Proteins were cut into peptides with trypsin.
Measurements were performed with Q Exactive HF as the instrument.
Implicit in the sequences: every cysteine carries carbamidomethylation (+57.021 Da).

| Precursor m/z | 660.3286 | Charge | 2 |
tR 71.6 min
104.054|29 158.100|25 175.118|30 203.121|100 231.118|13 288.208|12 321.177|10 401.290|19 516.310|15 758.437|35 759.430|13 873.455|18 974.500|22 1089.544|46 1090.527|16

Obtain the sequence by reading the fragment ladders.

Given a precursor m/z of 660.3286 and a charge of 2+, the neutral mass equals 1318.643 Da.

For the y series, read from the C-terminus and start from water plus a proton (19.018):
y1 175.118: +156.100 = R
y2 288.208: +113.090 = L/I
y3 401.290: +113.082 = L/I
y4 516.310: +115.020 = D
y6 758.437: +242.127 = a gap that could be E + L/I, or K + N
y7 873.455: +115.018 = D
y8 974.500: +101.045 = T
y9 1089.544: +115.044 = D
Whole peptide (MH+) minus the last y ion: 230.11 = a gap that could be E + T, or M + V

Putting the steps together: <230.11>DTD<242.127>DLLR. This is not a full sequence. Any L could be I.

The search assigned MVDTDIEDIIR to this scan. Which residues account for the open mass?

230.11 Da is MV, whose residues add up to 230.109.
242.127 Da is IE, whose residues add up to 242.127.
Peptide mass: 1318.644 Da (calculated).

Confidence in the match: 0.99
Peak annotations:
m/z 104.054: Imm-M
m/z 175.118: y1
m/z 203.121: a2
m/z 231.118: b2
m/z 288.208: y2
m/z 401.290: y3
m/z 516.310: y4
m/z 758.437: y6
m/z 873.455: y7
m/z 974.500: y8
m/z 1089.544: y9